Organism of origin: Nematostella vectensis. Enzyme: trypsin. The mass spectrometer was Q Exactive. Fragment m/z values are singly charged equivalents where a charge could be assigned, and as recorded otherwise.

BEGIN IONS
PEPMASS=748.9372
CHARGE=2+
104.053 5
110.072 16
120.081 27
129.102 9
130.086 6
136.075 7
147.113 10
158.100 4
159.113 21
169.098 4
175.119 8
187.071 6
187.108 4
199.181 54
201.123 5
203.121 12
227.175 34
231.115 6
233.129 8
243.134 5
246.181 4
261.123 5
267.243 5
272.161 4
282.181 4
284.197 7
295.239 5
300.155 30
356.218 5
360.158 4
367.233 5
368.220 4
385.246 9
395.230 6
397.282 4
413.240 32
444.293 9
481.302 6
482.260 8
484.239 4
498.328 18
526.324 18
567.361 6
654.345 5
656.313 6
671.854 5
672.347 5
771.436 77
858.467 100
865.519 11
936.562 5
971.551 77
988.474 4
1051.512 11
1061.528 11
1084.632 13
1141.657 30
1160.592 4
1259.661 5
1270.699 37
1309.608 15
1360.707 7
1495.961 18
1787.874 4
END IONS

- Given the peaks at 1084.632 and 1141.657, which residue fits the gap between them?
  With a residue mass of 57.021, glycine (G) matches the gap of 57.025.

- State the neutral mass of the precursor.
  1495.860 Da, found by subtracting 1.00728 from the m/z and multiplying the difference by 2.

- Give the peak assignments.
  y1 +R 175.119, y4 +GIV 444.293, y7 +PTE 771.436, y8 +S 858.467, y9 +L 971.551, y10 +L 1084.632, y11 +G 1141.657, y12 +E 1270.699, b2 +LI 227.175, b3 +E 356.218, b4 +G 413.240, b5 +L 526.324, b4-H2O 395.230, a2 199.181, a4 385.246, a5 498.328, int. EG 187.071, int. LS 201.123, int. IE 243.134, int. GLL 284.197, int. IEG 300.155

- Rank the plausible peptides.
  LIEGLLSPTEGIVR
Confidence in the match: 99%